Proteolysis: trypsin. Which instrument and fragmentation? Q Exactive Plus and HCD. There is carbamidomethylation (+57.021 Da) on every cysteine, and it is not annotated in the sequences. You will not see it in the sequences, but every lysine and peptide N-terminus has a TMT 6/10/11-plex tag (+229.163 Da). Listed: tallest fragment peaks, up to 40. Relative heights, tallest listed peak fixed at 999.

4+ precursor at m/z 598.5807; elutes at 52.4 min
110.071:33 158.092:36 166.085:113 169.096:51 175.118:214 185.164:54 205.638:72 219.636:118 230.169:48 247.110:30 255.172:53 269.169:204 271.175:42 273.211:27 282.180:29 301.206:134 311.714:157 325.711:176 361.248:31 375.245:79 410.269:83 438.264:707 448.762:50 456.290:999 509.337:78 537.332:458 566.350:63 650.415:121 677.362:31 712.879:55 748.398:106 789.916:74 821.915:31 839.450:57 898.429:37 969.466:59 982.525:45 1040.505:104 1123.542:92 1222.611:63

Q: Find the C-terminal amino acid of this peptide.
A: R, arginine.

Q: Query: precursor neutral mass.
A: Neutral mass: 2390.294 Da; formula: (m/z − 1.00728) × 4.

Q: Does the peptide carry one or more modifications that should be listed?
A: Yes. The peptide carries the following: oxidation on M6.

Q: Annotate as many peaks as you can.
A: [(175.118, "y1 +R"), (456.290, "y4 +PAL"), (982.525, "y9"), (677.362, "y12^2 +TNR"), (712.879, "y13^2 +A"), (748.398, "y14^2 +A"), (821.915, "y15^2 +M(+15.99)"), (301.206, "b1 +A"), (438.264, "b2 +H"), (219.636, "b2^2"), (537.332, "b3 +V"), (269.169, "b3^2"), (650.415, "b4 +I"), (325.711, "b4^2"), (375.245, "b5^2 +V"), (448.762, "b6^2 +M(+15.99)"), (158.092, "y1-NH3"), (271.175, "y2-NH3"), (789.916, "y15-CH4SO^2"), (273.211, "a1"), (410.269, "a2"), (509.337, "a3"), (169.096, "internal-PA"), (247.110, "internal-VM(+15.99)"), (282.180, "internal-PAL"), (110.071, "immonium H"), (230.169, "tag ion")]

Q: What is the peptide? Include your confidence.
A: AHVIVM(+15.99)AATNRPNSIDPALR
How sure: 99%

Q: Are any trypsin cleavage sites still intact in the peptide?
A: None were missed.

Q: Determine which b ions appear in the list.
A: b1, b2, b3, b4, b5 and b6.